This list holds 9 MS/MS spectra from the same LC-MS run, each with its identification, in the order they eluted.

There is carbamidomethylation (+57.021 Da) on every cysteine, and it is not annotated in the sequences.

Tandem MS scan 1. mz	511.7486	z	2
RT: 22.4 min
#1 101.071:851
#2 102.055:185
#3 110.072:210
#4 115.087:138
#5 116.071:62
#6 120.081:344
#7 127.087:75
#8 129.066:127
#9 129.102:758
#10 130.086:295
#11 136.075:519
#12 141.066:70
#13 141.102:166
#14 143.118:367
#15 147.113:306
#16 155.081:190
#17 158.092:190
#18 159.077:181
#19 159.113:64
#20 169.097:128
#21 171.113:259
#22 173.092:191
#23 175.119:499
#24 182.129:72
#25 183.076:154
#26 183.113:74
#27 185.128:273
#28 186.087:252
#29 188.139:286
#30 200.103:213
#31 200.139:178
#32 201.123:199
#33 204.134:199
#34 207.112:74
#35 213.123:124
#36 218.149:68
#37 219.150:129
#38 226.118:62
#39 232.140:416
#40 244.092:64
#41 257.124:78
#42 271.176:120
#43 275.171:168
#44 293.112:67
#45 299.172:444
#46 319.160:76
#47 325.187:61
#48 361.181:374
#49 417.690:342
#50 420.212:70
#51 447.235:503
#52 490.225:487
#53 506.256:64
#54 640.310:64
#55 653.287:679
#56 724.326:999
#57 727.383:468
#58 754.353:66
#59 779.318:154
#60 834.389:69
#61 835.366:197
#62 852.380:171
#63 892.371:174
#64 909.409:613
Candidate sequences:
- LGQAYEEGR, 99%
Modifications: none | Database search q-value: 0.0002 | Species: Chlorella vulgaris | Precursor neutral mass: 1021.483 Da
Peak labels:
#1 101.071:851 (Imm-Q)
#2 102.055:185 (Imm-E)
#3 110.072:210 (none)
#4 115.087:138 (none)
#5 116.071:62 (none)
#6 120.081:344 (none)
#7 127.087:75 (none)
#8 129.066:127 (none)
#9 129.102:758 (none)
#10 130.086:295 (none)
#11 136.075:519 (Imm-Y)
#12 141.066:70 (none)
#13 141.102:166 (none)
#14 143.118:367 (a2)
#15 147.113:306 (none)
#16 155.081:190 (none)
#17 158.092:190 (y1-NH3)
#18 159.077:181 (none)
#19 159.113:64 (none)
#20 169.097:128 (none)
#21 171.113:259 (b2)
#22 173.092:191 (none)
#23 175.119:499 (y1)
#24 182.129:72 (none)
#25 183.076:154 (none)
#26 183.113:74 (none)
#27 185.128:273 (none)
#28 186.087:252 (internal GQ)
#29 188.139:286 (none)
#30 200.103:213 (internal QA)
#31 200.139:178 (none)
#32 201.123:199 (none)
#33 204.134:199 (none)
#34 207.112:74 (none)
#35 213.123:124 (none)
#36 218.149:68 (none)
#37 219.150:129 (none)
#38 226.118:62 (none)
#39 232.140:416 (y2)
#40 244.092:64 (none)
#41 257.124:78 (internal GQA)
#42 271.176:120 (a3)
#43 275.171:168 (none)
#44 293.112:67 (internal YE)
#45 299.172:444 (b3)
#46 319.160:76 (none)
#47 325.187:61 (none)
#48 361.181:374 (y3)
#49 417.690:342 (y7-H2O 2+)
#50 420.212:70 (none)
#51 447.235:503 (none)
#52 490.225:487 (y4)
#53 506.256:64 (none)
#54 640.310:64 (none)
#55 653.287:679 (y5)
#56 724.326:999 (y6)
#57 727.383:468 (none)
#58 754.353:66 (none)
#59 779.318:154 (none)
#60 834.389:69 (none)
#61 835.366:197 (none)
#62 852.380:171 (y7)
#63 892.371:174 (y8-NH3)
#64 909.409:613 (y8)

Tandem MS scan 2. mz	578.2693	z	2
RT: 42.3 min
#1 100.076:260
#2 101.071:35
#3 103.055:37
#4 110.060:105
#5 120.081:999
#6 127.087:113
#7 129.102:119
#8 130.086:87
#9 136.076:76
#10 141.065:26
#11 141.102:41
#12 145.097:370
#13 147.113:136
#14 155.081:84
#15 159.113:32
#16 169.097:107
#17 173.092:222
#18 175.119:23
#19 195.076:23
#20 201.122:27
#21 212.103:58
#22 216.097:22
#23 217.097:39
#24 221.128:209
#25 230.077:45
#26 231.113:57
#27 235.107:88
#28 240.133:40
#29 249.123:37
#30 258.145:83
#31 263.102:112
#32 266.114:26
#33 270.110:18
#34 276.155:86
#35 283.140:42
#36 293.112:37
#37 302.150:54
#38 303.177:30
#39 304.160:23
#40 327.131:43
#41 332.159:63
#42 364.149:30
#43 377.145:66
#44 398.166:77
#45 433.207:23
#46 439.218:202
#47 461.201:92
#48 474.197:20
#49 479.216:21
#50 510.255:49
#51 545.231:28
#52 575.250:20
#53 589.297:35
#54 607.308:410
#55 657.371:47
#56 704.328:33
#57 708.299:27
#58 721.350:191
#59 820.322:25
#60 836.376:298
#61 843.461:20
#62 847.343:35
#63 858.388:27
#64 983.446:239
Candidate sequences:
- ATFDNPAYEK, 99%
Modifications: none | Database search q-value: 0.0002 | Species: Chlorella vulgaris | Precursor neutral mass: 1154.524 Da
Peak labels:
#1 100.076:260 (none)
#2 101.071:35 (none)
#3 103.055:37 (none)
#4 110.060:105 (none)
#5 120.081:999 (Imm-F)
#6 127.087:113 (none)
#7 129.102:119 (y1-H2O)
#8 130.086:87 (y1-NH3)
#9 136.076:76 (Imm-Y)
#10 141.065:26 (none)
#11 141.102:41 (internal PA-CO)
#12 145.097:370 (a2)
#13 147.113:136 (y1)
#14 155.081:84 (b2-H2O)
#15 159.113:32 (none)
#16 169.097:107 (internal PA)
#17 173.092:222 (b2)
#18 175.119:23 (none)
#19 195.076:23 (none)
#20 201.122:27 (none)
#21 212.103:58 (internal NP)
#22 216.097:22 (none)
#23 217.097:39 (none)
#24 221.128:209 (internal TF-CO)
#25 230.077:45 (internal DN)
#26 231.113:57 (internal TF-H2O)
#27 235.107:88 (internal AY)
#28 240.133:40 (none)
#29 249.123:37 (internal TF)
#30 258.145:83 (y2-H2O)
#31 263.102:112 (internal FD)
#32 266.114:26 (none)
#33 270.110:18 (none)
#34 276.155:86 (y2)
#35 283.140:42 (internal NPA)
#36 293.112:37 (internal YE)
#37 302.150:54 (b3-H2O)
#38 303.177:30 (none)
#39 304.160:23 (y5 2+)
#40 327.131:43 (internal DNP)
#41 332.159:63 (internal PAY)
#42 364.149:30 (internal TFD)
#43 377.145:66 (internal FDN)
#44 398.166:77 (internal DNPA)
#45 433.207:23 (none)
#46 439.218:202 (y3)
#47 461.201:92 (internal PAYE)
#48 474.197:20 (internal FDNP)
#49 479.216:21 (none)
#50 510.255:49 (y4)
#51 545.231:28 (none)
#52 575.250:20 (none)
#53 589.297:35 (y5-H2O)
#54 607.308:410 (y5)
#55 657.371:47 (none)
#56 704.328:33 (y6-NH3)
#57 708.299:27 (none)
#58 721.350:191 (y6)
#59 820.322:25 (none)
#60 836.376:298 (y7)
#61 843.461:20 (none)
#62 847.343:35 (none)
#63 858.388:27 (none)
#64 983.446:239 (y8)

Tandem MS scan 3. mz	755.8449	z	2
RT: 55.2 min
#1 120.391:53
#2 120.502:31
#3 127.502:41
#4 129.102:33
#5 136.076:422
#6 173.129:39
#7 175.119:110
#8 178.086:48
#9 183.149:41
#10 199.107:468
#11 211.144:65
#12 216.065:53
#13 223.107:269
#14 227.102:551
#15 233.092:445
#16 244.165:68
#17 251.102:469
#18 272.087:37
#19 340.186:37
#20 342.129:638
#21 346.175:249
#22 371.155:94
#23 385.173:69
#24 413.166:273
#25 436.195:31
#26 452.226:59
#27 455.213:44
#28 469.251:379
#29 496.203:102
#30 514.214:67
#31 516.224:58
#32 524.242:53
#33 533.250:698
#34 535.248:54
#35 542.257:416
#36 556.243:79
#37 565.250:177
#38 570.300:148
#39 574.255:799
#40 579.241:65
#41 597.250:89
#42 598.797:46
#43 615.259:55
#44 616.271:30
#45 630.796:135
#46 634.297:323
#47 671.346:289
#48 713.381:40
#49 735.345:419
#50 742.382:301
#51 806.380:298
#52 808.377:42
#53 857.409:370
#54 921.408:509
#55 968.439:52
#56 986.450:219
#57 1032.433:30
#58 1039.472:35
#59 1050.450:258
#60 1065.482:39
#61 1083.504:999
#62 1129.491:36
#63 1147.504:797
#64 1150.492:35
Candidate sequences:
- YSLPEDATTPNM[+15.9949]R, 99%
Modifications: oxidation on M12 | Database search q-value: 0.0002 | Species: Chlorella vulgaris | Precursor neutral mass: 1509.675 Da
Peak labels:
#1 120.391:53 (none)
#2 120.502:31 (none)
#3 127.502:41 (none)
#4 129.102:33 (none)
#5 136.076:422 (Imm-Y)
#6 173.129:39 (none)
#7 175.119:110 (y1)
#8 178.086:48 (none)
#9 183.149:41 (internal LP-CO)
#10 199.107:468 (internal TP)
#11 211.144:65 (internal LP)
#12 216.065:53 (none)
#13 223.107:269 (a2)
#14 227.102:551 (internal PE)
#15 233.092:445 (b2-H2O)
#16 244.165:68 (none)
#17 251.102:469 (b2)
#18 272.087:37 (none)
#19 340.186:37 (internal LPE)
#20 342.129:638 (internal PED)
#21 346.175:249 (b3-H2O)
#22 371.155:94 (none)
#23 385.173:69 (none)
#24 413.166:273 (internal PEDA)
#25 436.195:31 (y3)
#26 452.226:59 (none)
#27 455.213:44 (internal LPED)
#28 469.251:379 (y4-CH4SO)
#29 496.203:102 (none)
#30 514.214:67 (internal PEDAT)
#31 516.224:58 (y4-NH3)
#32 524.242:53 (none)
#33 533.250:698 (y4)
#34 535.248:54 (none)
#35 542.257:416 (y10-CH4SO 2+)
#36 556.243:79 (none)
#37 565.250:177 (y10-H2O 2+)
#38 570.300:148 (y5-CH4SO)
#39 574.255:799 (y10 2+)
#40 579.241:65 (none)
#41 597.250:89 (none)
#42 598.797:46 (y11-CH4SO 2+)
#43 615.259:55 (internal PEDATT)
#44 616.271:30 (none)
#45 630.796:135 (y11 2+)
#46 634.297:323 (y5)
#47 671.346:289 (y6-CH4SO)
#48 713.381:40 (none)
#49 735.345:419 (y6)
#50 742.382:301 (y7-CH4SO)
#51 806.380:298 (y7)
#52 808.377:42 (none)
#53 857.409:370 (y8-CH4SO)
#54 921.408:509 (y8)
#55 968.439:52 (none)
#56 986.450:219 (y9-CH4SO)
#57 1032.433:30 (y9-H2O)
#58 1039.472:35 (none)
#59 1050.450:258 (y9)
#60 1065.482:39 (none)
#61 1083.504:999 (y10-CH4SO)
#62 1129.491:36 (y10-H2O)
#63 1147.504:797 (y10)
#64 1150.492:35 (none)

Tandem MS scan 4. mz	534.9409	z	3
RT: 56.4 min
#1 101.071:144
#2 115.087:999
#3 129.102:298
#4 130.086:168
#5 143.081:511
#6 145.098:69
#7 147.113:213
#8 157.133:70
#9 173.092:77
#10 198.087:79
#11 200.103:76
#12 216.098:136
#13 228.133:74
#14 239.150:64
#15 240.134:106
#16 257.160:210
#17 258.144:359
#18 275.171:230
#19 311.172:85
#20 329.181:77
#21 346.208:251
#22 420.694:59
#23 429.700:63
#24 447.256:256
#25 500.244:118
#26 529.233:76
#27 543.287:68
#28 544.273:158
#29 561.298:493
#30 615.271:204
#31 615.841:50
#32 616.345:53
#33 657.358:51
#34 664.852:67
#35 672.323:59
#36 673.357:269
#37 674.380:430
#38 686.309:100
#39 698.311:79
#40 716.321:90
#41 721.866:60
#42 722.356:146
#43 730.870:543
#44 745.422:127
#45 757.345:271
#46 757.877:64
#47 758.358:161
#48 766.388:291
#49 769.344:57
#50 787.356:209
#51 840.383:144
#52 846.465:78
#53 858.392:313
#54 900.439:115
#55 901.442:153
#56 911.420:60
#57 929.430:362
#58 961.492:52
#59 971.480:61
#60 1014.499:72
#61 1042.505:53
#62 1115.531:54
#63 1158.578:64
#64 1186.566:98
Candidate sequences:
- AADDRIDTALNTAQK, 99%
Modifications: none | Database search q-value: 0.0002 | Species: Chlorella vulgaris | Precursor neutral mass: 1601.801 Da
Peak labels:
#1 101.071:144 (Imm-Q)
#2 115.087:999 (a2)
#3 129.102:298 (y1-H2O)
#4 130.086:168 (y1-NH3)
#5 143.081:511 (b2)
#6 145.098:69 (internal TA-CO)
#7 147.113:213 (y1)
#8 157.133:70 (none)
#9 173.092:77 (internal TA)
#10 198.087:79 (internal NT-H2O)
#11 200.103:76 (internal AQ)
#12 216.098:136 (internal NT)
#13 228.133:74 (internal LN)
#14 239.150:64 (none)
#15 240.134:106 (none)
#16 257.160:210 (y2-H2O)
#17 258.144:359 (y2-NH3)
#18 275.171:230 (y2)
#19 311.172:85 (none)
#20 329.181:77 (y3-NH3)
#21 346.208:251 (y3)
#22 420.694:59 (b8-H2O 2+)
#23 429.700:63 (b8 2+)
#24 447.256:256 (y4)
#25 500.244:118 (internal DDRI)
#26 529.233:76 (b5)
#27 543.287:68 (y5-H2O)
#28 544.273:158 (y5-NH3)
#29 561.298:493 (y5)
#30 615.271:204 (none)
#31 615.841:50 (y11 2+)
#32 616.345:53 (y11 2+ 13C)
#33 657.358:51 (y6-NH3)
#34 664.852:67 (none)
#35 672.323:59 (none)
#36 673.357:269 (y12 2+)
#37 674.380:430 (y6)
#38 686.309:100 (none)
#39 698.311:79 (none)
#40 716.321:90 (none)
#41 721.866:60 (y13-H2O 2+)
#42 722.356:146 (y13-NH3 2+)
#43 730.870:543 (y13 2+)
#44 745.422:127 (y7)
#45 757.345:271 (b7)
#46 757.877:64 (y14-NH3 2+)
#47 758.358:161 (none)
#48 766.388:291 (y14 2+)
#49 769.344:57 (none)
#50 787.356:209 (none)
#51 840.383:144 (b8-H2O)
#52 846.465:78 (y8)
#53 858.392:313 (b8)
#54 900.439:115 (none)
#55 901.442:153 (none)
#56 911.420:60 (b9-H2O)
#57 929.430:362 (b9)
#58 961.492:52 (y9)
#59 971.480:61 (none)
#60 1014.499:72 (none)
#61 1042.505:53 (b10)
#62 1115.531:54 (none)
#63 1158.578:64 (none)
#64 1186.566:98 (none)

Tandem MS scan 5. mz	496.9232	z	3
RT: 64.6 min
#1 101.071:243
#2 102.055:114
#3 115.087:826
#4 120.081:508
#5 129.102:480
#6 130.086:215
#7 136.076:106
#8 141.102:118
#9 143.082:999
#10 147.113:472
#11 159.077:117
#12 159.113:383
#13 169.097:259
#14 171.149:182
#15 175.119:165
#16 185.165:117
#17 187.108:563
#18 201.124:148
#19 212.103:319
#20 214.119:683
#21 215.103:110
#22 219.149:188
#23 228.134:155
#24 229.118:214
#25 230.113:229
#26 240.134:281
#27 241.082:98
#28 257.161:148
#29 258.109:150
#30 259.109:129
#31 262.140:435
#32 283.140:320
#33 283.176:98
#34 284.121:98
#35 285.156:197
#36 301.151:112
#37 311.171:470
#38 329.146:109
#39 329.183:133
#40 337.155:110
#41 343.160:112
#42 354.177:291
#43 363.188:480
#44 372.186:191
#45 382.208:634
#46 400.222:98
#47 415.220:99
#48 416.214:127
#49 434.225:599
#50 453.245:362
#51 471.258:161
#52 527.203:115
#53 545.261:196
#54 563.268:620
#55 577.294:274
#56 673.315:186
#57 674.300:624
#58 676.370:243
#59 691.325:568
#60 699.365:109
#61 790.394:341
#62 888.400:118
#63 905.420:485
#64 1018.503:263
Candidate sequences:
- AAAASVLDVQEATDK, 99%
Modifications: none | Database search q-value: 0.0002 | Species: Chlorella vulgaris | Precursor neutral mass: 1487.748 Da
Peak labels:
#1 101.071:243 (Imm-Q)
#2 102.055:114 (Imm-E)
#3 115.087:826 (a2)
#4 120.081:508 (none)
#5 129.102:480 (y1-H2O)
#6 130.086:215 (y1-NH3)
#7 136.076:106 (none)
#8 141.102:118 (none)
#9 143.082:999 (b2)
#10 147.113:472 (y1)
#11 159.077:117 (internal AS)
#12 159.113:383 (internal SV-CO)
#13 169.097:259 (internal SV-H2O)
#14 171.149:182 (none)
#15 175.119:165 (none)
#16 185.165:117 (none)
#17 187.108:563 (internal SV)
#18 201.124:148 (internal LD-CO)
#19 212.103:319 (internal AAS-H2O)
#20 214.119:683 (b3)
#21 215.103:110 (internal DV)
#22 219.149:188 (none)
#23 228.134:155 (internal VQ)
#24 229.118:214 (internal LD)
#25 230.113:229 (internal AAS)
#26 240.134:281 (none)
#27 241.082:98 (none)
#28 257.161:148 (a4)
#29 258.109:150 (internal QE)
#30 259.109:129 (none)
#31 262.140:435 (y2)
#32 283.140:320 (none)
#33 283.176:98 (none)
#34 284.121:98 (none)
#35 285.156:197 (b4)
#36 301.151:112 (internal AAAS)
#37 311.171:470 (none)
#38 329.146:109 (internal QEA)
#39 329.183:133 (internal AASV)
#40 337.155:110 (none)
#41 343.160:112 (internal DVQ)
#42 354.177:291 (b5-H2O)
#43 363.188:480 (y3)
#44 372.186:191 (b5)
#45 382.208:634 (none)
#46 400.222:98 (none)
#47 415.220:99 (internal SVLD)
#48 416.214:127 (y4-H2O)
#49 434.225:599 (y4)
#50 453.245:362 (b6-H2O)
#51 471.258:161 (b6)
#52 527.203:115 (none)
#53 545.261:196 (y5-H2O)
#54 563.268:620 (y5)
#55 577.294:274 (none)
#56 673.315:186 (y6-H2O)
#57 674.300:624 (y6-NH3)
#58 676.370:243 (none)
#59 691.325:568 (y6)
#60 699.365:109 (b8)
#61 790.394:341 (y7)
#62 888.400:118 (y8-NH3)
#63 905.420:485 (y8)
#64 1018.503:263 (y9)

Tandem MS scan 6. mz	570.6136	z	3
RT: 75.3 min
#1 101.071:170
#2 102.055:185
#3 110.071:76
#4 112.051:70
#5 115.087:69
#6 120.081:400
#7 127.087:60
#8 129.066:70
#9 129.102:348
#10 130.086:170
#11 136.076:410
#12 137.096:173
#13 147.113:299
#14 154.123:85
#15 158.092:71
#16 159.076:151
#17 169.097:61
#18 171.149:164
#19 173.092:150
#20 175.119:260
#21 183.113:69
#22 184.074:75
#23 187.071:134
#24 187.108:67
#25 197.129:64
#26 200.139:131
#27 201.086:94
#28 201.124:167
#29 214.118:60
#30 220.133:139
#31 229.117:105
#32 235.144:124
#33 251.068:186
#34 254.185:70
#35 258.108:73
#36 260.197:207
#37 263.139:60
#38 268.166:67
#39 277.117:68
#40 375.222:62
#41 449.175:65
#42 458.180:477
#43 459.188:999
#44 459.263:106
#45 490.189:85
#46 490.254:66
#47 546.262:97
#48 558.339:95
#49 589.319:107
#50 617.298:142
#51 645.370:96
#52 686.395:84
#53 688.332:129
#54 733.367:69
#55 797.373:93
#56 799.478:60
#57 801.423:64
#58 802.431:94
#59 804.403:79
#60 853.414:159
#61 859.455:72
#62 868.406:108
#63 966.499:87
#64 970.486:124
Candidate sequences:
- VEGELSQVASLM[+15.9949]SESK, 90%
Modifications: oxidation on M12 | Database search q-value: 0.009 | Species: Chlorella vulgaris | Precursor neutral mass: 1708.819 Da
Peak labels:
#1 101.071:170 (Imm-Q)
#2 102.055:185 (Imm-E)
#3 110.071:76 (none)
#4 112.051:70 (none)
#5 115.087:69 (none)
#6 120.081:400 (none)
#7 127.087:60 (none)
#8 129.066:70 (none)
#9 129.102:348 (y1-H2O)
#10 130.086:170 (y1-NH3)
#11 136.076:410 (none)
#12 137.096:173 (none)
#13 147.113:299 (y1)
#14 154.123:85 (none)
#15 158.092:71 (none)
#16 159.076:151 (none)
#17 169.097:61 (none)
#18 171.149:164 (none)
#19 173.092:150 (y3-H2O 2+)
#20 175.119:260 (none)
#21 183.113:69 (none)
#22 184.074:75 (none)
#23 187.071:134 (none)
#24 187.108:67 (none)
#25 197.129:64 (none)
#26 200.139:131 (none)
#27 201.086:94 (none)
#28 201.124:167 (a2)
#29 214.118:60 (none)
#30 220.133:139 (none)
#31 229.117:105 (b2)
#32 235.144:124 (none)
#33 251.068:186 (none)
#34 254.185:70 (none)
#35 258.108:73 (none)
#36 260.197:207 (none)
#37 263.139:60 (none)
#38 268.166:67 (none)
#39 277.117:68 (none)
#40 375.222:62 (none)
#41 449.175:65 (none)
#42 458.180:477 (none)
#43 459.188:999 (none)
#44 459.263:106 (none)
#45 490.189:85 (none)
#46 490.254:66 (none)
#47 546.262:97 (none)
#48 558.339:95 (none)
#49 589.319:107 (none)
#50 617.298:142 (none)
#51 645.370:96 (none)
#52 686.395:84 (none)
#53 688.332:129 (none)
#54 733.367:69 (none)
#55 797.373:93 (y7)
#56 799.478:60 (none)
#57 801.423:64 (none)
#58 802.431:94 (none)
#59 804.403:79 (none)
#60 853.414:159 (none)
#61 859.455:72 (none)
#62 868.406:108 (y8)
#63 966.499:87 (none)
#64 970.486:124 (none)

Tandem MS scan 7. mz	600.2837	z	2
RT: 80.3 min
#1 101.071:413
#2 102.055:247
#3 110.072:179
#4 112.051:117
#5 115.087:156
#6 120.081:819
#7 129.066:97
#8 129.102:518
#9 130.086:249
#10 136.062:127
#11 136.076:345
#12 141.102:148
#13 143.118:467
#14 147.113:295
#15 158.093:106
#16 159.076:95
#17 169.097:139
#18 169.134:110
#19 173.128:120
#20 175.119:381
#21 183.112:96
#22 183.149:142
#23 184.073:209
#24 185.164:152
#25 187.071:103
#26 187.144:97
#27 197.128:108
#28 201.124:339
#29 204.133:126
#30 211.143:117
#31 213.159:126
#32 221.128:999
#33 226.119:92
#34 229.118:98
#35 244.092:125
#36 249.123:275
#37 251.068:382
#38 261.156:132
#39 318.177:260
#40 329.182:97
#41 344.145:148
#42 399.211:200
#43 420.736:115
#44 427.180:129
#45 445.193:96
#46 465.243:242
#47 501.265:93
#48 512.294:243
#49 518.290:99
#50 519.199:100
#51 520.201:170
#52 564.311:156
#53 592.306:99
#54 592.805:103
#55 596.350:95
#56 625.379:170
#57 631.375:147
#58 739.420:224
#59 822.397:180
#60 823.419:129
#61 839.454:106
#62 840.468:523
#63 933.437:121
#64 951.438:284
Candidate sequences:
- TFEEEVFGGGK, 99%
Modifications: none | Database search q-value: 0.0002 | Species: Chlorella vulgaris | Precursor neutral mass: 1198.553 Da
Peak labels:
#1 101.071:413 (none)
#2 102.055:247 (Imm-E)
#3 110.072:179 (none)
#4 112.051:117 (none)
#5 115.087:156 (none)
#6 120.081:819 (Imm-F)
#7 129.066:97 (none)
#8 129.102:518 (y1-H2O)
#9 130.086:249 (y1-NH3)
#10 136.062:127 (none)
#11 136.076:345 (none)
#12 141.102:148 (none)
#13 143.118:467 (none)
#14 147.113:295 (y1)
#15 158.093:106 (none)
#16 159.076:95 (none)
#17 169.097:139 (none)
#18 169.134:110 (none)
#19 173.128:120 (none)
#20 175.119:381 (none)
#21 183.112:96 (none)
#22 183.149:142 (none)
#23 184.073:209 (none)
#24 185.164:152 (none)
#25 187.071:103 (none)
#26 187.144:97 (none)
#27 197.128:108 (none)
#28 201.124:339 (none)
#29 204.133:126 (y2)
#30 211.143:117 (none)
#31 213.159:126 (none)
#32 221.128:999 (a2)
#33 226.119:92 (none)
#34 229.118:98 (none)
#35 244.092:125 (none)
#36 249.123:275 (b2)
#37 251.068:382 (none)
#38 261.156:132 (y3)
#39 318.177:260 (y4)
#40 329.182:97 (none)
#41 344.145:148 (none)
#42 399.211:200 (none)
#43 420.736:115 (none)
#44 427.180:129 (none)
#45 445.193:96 (none)
#46 465.243:242 (y5)
#47 501.265:93 (none)
#48 512.294:243 (none)
#49 518.290:99 (none)
#50 519.199:100 (none)
#51 520.201:170 (none)
#52 564.311:156 (y6)
#53 592.306:99 (none)
#54 592.805:103 (none)
#55 596.350:95 (none)
#56 625.379:170 (none)
#57 631.375:147 (none)
#58 739.420:224 (none)
#59 822.397:180 (y8)
#60 823.419:129 (none)
#61 839.454:106 (none)
#62 840.468:523 (none)
#63 933.437:121 (y9-H2O)
#64 951.438:284 (y9)

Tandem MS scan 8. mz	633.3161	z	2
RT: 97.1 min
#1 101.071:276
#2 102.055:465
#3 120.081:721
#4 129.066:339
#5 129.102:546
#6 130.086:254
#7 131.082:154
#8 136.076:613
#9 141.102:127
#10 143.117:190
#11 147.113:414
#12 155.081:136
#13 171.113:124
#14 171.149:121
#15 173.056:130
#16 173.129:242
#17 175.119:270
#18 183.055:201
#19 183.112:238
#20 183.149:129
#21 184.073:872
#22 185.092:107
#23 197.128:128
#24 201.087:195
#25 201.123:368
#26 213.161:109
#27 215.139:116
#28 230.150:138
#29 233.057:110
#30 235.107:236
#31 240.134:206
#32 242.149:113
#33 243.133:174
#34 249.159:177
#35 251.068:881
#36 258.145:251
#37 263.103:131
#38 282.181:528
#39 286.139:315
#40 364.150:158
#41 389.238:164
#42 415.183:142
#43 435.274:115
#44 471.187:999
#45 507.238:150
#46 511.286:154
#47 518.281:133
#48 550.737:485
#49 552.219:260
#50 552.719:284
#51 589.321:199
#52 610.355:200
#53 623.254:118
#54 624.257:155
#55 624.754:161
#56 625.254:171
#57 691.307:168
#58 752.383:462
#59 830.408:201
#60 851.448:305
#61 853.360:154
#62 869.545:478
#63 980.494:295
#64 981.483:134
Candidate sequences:
- DGLEVYAELEK, 99%
Modifications: none | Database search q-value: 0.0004 | Precursor neutral mass: 1264.618 Da
Peak labels:
#1 101.071:276 (none)
#2 102.055:465 (Imm-E)
#3 120.081:721 (none)
#4 129.066:339 (none)
#5 129.102:546 (y1-H2O)
#6 130.086:254 (y1-NH3)
#7 131.082:154 (none)
#8 136.076:613 (Imm-Y)
#9 141.102:127 (none)
#10 143.117:190 (none)
#11 147.113:414 (y1)
#12 155.081:136 (none)
#13 171.113:124 (none)
#14 171.149:121 (none)
#15 173.056:130 (b2)
#16 173.129:242 (none)
#17 175.119:270 (none)
#18 183.055:201 (none)
#19 183.112:238 (none)
#20 183.149:129 (none)
#21 184.073:872 (none)
#22 185.092:107 (none)
#23 197.128:128 (none)
#24 201.087:195 (none)
#25 201.123:368 (none)
#26 213.161:109 (none)
#27 215.139:116 (none)
#28 230.150:138 (none)
#29 233.057:110 (none)
#30 235.107:236 (none)
#31 240.134:206 (none)
#32 242.149:113 (none)
#33 243.133:174 (none)
#34 249.159:177 (none)
#35 251.068:881 (none)
#36 258.145:251 (a3)
#37 263.103:131 (none)
#38 282.181:528 (none)
#39 286.139:315 (b3)
#40 364.150:158 (internal YAE)
#41 389.238:164 (y3)
#42 415.183:142 (b4)
#43 435.274:115 (none)
#44 471.187:999 (none)
#45 507.238:150 (none)
#46 511.286:154 (none)
#47 518.281:133 (y4)
#48 550.737:485 (none)
#49 552.219:260 (none)
#50 552.719:284 (none)
#51 589.321:199 (y5)
#52 610.355:200 (none)
#53 623.254:118 (none)
#54 624.257:155 (none)
#55 624.754:161 (none)
#56 625.254:171 (none)
#57 691.307:168 (none)
#58 752.383:462 (y6)
#59 830.408:201 (none)
#60 851.448:305 (y7)
#61 853.360:154 (none)
#62 869.545:478 (none)
#63 980.494:295 (y8)
#64 981.483:134 (none)

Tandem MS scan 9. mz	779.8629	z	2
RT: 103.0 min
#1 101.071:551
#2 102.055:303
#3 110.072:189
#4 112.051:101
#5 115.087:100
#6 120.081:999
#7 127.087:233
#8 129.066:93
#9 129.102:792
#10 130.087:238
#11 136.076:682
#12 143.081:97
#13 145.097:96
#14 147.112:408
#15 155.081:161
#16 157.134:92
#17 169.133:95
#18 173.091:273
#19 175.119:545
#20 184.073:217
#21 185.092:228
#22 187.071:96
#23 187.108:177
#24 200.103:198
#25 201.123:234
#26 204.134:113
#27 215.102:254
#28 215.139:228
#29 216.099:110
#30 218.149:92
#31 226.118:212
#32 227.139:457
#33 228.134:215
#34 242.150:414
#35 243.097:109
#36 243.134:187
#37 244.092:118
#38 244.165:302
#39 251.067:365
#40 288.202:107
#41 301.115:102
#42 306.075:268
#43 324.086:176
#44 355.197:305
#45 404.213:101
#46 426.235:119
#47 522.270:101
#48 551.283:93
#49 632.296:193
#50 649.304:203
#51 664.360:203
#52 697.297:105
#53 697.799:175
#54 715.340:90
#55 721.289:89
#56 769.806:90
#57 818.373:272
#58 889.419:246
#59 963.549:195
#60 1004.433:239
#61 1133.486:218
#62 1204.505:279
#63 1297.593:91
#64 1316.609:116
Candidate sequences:
- [+42.0106]-ALQAEDAWQEAER, 99%
Modifications: acetylation on the N-terminus | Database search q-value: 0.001 | Species: Chlorella vulgaris | Precursor neutral mass: 1557.711 Da
Peak labels:
#1 101.071:551 (Imm-Q)
#2 102.055:303 (Imm-E)
#3 110.072:189 (none)
#4 112.051:101 (none)
#5 115.087:100 (none)
#6 120.081:999 (none)
#7 127.087:233 (none)
#8 129.066:93 (none)
#9 129.102:792 (none)
#10 130.087:238 (none)
#11 136.076:682 (none)
#12 143.081:97 (none)
#13 145.097:96 (none)
#14 147.112:408 (none)
#15 155.081:161 (none)
#16 157.134:92 (none)
#17 169.133:95 (none)
#18 173.091:273 (none)
#19 175.119:545 (y1)
#20 184.073:217 (none)
#21 185.092:228 (none)
#22 187.071:96 (none)
#23 187.108:177 (none)
#24 200.103:198 (none)
#25 201.123:234 (none)
#26 204.134:113 (none)
#27 215.102:254 (none)
#28 215.139:228 (none)
#29 216.099:110 (none)
#30 218.149:92 (none)
#31 226.118:212 (none)
#32 227.139:457 (b2)
#33 228.134:215 (none)
#34 242.150:414 (none)
#35 243.097:109 (none)
#36 243.134:187 (none)
#37 244.092:118 (none)
#38 244.165:302 (none)
#39 251.067:365 (none)
#40 288.202:107 (none)
#41 301.115:102 (none)
#42 306.075:268 (none)
#43 324.086:176 (none)
#44 355.197:305 (b3)
#45 404.213:101 (none)
#46 426.235:119 (b4)
#47 522.270:101 (none)
#48 551.283:93 (none)
#49 632.296:193 (y5)
#50 649.304:203 (none)
#51 664.360:203 (none)
#52 697.297:105 (none)
#53 697.799:175 (none)
#54 715.340:90 (none)
#55 721.289:89 (none)
#56 769.806:90 (none)
#57 818.373:272 (y6)
#58 889.419:246 (y7)
#59 963.549:195 (none)
#60 1004.433:239 (y8)
#61 1133.486:218 (y9)
#62 1204.505:279 (y10)
#63 1297.593:91 (none)
#64 1316.609:116 (none)

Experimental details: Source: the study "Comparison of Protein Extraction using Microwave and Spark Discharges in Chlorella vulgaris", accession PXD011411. The biological material was derived from Chlorella vulgaris. The enzyme used for digestion was trypsin. Mass spectrometer Q Exactive, fragmentation HCD.